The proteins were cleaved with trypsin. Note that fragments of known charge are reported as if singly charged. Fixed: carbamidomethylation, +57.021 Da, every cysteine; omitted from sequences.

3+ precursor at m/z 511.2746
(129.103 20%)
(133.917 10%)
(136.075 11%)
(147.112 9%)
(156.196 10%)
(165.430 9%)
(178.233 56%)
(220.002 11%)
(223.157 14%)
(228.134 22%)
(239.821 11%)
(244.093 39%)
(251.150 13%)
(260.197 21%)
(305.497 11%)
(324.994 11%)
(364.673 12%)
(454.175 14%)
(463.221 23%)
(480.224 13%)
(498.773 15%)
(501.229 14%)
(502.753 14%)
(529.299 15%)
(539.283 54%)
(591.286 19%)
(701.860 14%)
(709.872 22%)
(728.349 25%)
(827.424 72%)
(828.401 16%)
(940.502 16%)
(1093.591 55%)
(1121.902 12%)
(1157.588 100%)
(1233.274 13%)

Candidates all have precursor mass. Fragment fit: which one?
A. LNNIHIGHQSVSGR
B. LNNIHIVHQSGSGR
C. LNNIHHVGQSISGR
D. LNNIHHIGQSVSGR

LNNIHIVHQSGSGR (B). Totals of matched b and y ions: 5 for A, 9 for B, 4 for C and 4 for D.

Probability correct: 99%
Peak assignments: {"228.13": "b2", "364.67": "y7++", "463.22": "y5", "539.28": "y10++", "591.29": "y6", "709.87": "y13++", "728.35": "y7", "827.42": "y8", "940.50": "y9"}